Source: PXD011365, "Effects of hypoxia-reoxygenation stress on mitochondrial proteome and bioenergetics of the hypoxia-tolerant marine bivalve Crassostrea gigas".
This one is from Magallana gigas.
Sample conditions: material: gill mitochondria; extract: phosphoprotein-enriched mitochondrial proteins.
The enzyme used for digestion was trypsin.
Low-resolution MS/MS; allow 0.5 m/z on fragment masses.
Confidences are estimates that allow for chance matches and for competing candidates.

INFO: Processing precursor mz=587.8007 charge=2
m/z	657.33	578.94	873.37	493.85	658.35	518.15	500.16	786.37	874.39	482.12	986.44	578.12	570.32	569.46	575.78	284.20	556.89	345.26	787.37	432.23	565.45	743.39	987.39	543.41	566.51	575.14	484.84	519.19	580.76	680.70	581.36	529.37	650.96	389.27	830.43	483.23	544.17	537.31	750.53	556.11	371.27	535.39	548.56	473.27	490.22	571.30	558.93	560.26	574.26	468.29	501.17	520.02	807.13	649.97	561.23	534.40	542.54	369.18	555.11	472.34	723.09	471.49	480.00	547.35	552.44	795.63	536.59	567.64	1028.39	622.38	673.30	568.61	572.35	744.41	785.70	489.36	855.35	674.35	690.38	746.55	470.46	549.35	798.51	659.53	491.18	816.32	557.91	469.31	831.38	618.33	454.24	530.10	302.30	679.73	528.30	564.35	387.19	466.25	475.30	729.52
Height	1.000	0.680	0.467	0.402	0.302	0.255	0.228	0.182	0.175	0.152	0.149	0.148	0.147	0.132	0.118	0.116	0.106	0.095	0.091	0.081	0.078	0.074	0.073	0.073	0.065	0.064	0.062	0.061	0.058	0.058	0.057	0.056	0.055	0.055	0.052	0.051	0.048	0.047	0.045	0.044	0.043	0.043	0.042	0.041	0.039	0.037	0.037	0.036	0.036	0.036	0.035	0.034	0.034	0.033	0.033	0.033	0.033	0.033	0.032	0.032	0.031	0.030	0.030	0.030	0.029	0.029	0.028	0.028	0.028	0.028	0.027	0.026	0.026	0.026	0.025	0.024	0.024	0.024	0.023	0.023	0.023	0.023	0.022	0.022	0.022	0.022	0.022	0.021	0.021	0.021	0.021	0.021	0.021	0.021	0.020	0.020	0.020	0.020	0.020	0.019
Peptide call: TSLSEPQSPTK
Estimated confidence: confident
Mods: none
Precursor error: -0.8 ppm
Intensity explained: 60%
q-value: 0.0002
Precursor neutral mass: 1173.587 Da
Assigned peaks:
- y3, 345.26
- y4, 432.23
- y5, 560.26
- y6, 657.33
- y7, 786.37
- y8, 873.37
- y9, 986.44
- y9++, 493.85
- b4, 389.27
- b5, 518.15
- b7, 743.39
- b8, 830.43
- b10, 1028.39
- y8-H2O, 855.35
- b3-H2O, 284.20
- b5-H2O, 500.16
- parent-H2O++, 578.94
- b5-H2O iso1, 501.17
- b5 iso1, 519.19
- y6 iso1, 658.35
- b7 iso1, 744.41
- y7 iso1, 787.37
- b8 iso1, 831.38
- y8 iso1, 874.39
- y9 iso1, 987.39